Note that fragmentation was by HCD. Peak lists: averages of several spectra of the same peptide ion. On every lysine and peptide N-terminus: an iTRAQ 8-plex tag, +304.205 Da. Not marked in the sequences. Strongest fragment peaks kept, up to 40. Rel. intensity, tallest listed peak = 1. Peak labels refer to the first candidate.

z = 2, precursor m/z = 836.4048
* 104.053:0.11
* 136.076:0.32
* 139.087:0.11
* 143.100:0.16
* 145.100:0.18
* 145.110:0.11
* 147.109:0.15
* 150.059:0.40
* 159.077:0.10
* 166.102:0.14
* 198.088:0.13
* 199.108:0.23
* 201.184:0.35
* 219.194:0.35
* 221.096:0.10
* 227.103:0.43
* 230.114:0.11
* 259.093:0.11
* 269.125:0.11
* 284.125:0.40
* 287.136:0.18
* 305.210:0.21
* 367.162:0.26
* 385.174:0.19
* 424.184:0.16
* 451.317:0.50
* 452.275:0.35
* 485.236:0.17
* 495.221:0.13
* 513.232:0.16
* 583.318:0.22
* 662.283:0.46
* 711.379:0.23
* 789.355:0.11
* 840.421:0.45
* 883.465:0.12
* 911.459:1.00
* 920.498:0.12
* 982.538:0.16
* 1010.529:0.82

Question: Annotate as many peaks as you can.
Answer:
104.053: immonium M
150.059: y1
159.077: internal GT
199.108: internal PE-CO
221.096: y2
227.103: internal PE
230.114: internal TGA
284.125: internal PEG
287.136: internal GTGA
305.210: tag ion
385.174: internal PEGT
452.275: b1
513.232: internal PEGTGA
583.318: b2
662.283: y7
711.379: b3
840.421: b4
883.465: a5
911.459: b5
982.538: a6
1010.529: b6

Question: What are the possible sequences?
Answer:
1. FMQEAVPEGTGAM (99%)

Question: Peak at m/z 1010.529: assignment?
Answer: The peak at m/z 1010.529 belongs to b6, i.e. the first 6 residues (FMQEAV), charge 1+.